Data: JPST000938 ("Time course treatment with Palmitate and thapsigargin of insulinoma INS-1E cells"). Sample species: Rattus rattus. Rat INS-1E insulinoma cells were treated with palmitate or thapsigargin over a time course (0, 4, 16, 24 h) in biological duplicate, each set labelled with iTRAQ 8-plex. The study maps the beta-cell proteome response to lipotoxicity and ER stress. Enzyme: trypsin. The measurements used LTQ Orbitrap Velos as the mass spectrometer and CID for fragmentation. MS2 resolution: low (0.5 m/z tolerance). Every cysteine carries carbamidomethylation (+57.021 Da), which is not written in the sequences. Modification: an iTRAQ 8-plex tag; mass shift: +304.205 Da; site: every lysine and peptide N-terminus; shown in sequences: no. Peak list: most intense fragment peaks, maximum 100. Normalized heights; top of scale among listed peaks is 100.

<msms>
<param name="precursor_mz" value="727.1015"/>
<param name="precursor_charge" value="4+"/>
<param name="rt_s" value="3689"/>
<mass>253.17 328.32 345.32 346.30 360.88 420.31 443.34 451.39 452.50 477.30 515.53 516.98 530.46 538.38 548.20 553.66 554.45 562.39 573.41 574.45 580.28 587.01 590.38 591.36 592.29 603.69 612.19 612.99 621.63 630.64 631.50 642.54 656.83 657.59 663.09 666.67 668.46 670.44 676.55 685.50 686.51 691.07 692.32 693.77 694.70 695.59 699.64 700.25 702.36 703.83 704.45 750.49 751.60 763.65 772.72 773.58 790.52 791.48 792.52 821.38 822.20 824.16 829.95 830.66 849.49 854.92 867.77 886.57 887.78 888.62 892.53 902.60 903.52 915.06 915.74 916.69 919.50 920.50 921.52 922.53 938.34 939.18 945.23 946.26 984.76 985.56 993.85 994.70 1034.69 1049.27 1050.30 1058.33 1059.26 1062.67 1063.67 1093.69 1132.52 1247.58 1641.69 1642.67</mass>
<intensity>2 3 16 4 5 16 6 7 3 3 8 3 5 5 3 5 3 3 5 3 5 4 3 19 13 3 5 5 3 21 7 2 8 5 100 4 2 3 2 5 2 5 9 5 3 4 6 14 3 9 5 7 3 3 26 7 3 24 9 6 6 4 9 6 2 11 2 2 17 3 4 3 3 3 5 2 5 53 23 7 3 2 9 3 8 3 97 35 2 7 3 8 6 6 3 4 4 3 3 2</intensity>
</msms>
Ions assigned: y18(3+) at 663.09, y18(2+) at 993.85, b6 at 920.50, y14(2+) or y21(3+) at 772.72, b5 at 791.48, b6 isotope at 921.52, y12(2+) or y17(3+) at 630.64, b3 at 591.36, y16(2+) at 887.78, y3 at 345.32, b1 at 420.31, y17(2+) at 945.23, y15(2+) at 829.95, y13(2+) at 703.83, b5 isotope at 792.52, a4 at 692.32, y18-H2O(2+) or y9-H2O at 984.76, y14(3+) at 515.53, y18-H2O(3+) at 656.83, y20(2+) at 1093.69, b8 at 1132.52, b2 at 477.30, b9 at 1247.58, b4-H2O at 702.36, y8-NH3 at 886.57
Sequence: DGNEAEPDDDHFSIGVSSRLDGLR - 99%
PTMs: only the fixed ones
Elemental formula: C114[13C]7H189N36[15N]O46
Error: -0.8 ppm
Intensity explained: 58%
Bond coverage: 12 of 23
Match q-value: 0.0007
Protein: RISC-loading complex subunit TARBP2 (Tarbp2, Q3SWU0)
Protein positions: 233-256
Measured neutral mass: 2904.377 Da